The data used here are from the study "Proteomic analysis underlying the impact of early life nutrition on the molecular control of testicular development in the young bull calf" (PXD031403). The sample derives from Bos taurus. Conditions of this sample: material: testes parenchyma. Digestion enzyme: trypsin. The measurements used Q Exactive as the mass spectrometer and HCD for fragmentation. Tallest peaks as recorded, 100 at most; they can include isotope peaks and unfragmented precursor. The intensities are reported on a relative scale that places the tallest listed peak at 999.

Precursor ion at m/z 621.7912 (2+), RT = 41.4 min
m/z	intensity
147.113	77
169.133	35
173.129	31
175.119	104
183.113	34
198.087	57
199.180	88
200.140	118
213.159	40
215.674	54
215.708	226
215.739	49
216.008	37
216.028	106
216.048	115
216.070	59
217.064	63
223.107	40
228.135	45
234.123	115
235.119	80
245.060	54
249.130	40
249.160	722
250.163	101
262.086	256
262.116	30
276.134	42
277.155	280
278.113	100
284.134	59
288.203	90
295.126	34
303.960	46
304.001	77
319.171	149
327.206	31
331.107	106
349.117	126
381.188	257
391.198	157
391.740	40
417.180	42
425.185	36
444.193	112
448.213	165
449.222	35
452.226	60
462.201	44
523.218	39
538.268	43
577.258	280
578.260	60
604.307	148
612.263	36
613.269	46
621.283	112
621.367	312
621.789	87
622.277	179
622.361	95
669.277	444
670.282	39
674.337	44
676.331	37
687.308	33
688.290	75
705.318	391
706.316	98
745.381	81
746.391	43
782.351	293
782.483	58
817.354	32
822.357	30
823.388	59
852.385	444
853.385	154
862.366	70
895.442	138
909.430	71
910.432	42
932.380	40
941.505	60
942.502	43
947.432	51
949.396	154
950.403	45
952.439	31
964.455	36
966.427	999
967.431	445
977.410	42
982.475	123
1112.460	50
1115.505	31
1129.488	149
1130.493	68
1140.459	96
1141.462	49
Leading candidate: LYNFQEEGSR
Confidence in the match: firm, 99%
Modified residues: none | Calculated mass: 1241.5677 Da | Error: +0.1 ppm | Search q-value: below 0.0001 | Source protein: single-stranded DNA cytosine deaminase (APOBEC3H, F1MP61) | Measured neutral mass: 1241.568 Da
Peak assignments:
y8	966.427
a2	249.160
y8 isotope	967.431
y7	852.385
y6	705.318
b2	277.155
y5	577.258
y4	448.213
b3	391.198
y7 isotope	853.385
y8-NH3	949.396
y3	319.171
y9	1129.488
NF-CO internal	234.123
y1	175.119
a2 isotope	250.163
YN internal	278.113
y6 isotope	706.316
prec++	621.789
y6-NH3	688.290
y9 isotope	1130.493
y5 isotope	578.260
y9-NH3	1112.460
y8-NH3 isotope	950.403
b4	538.268
FQ internal	276.134
YNF internal	425.185
y6-H2O	687.308
NF internal	262.116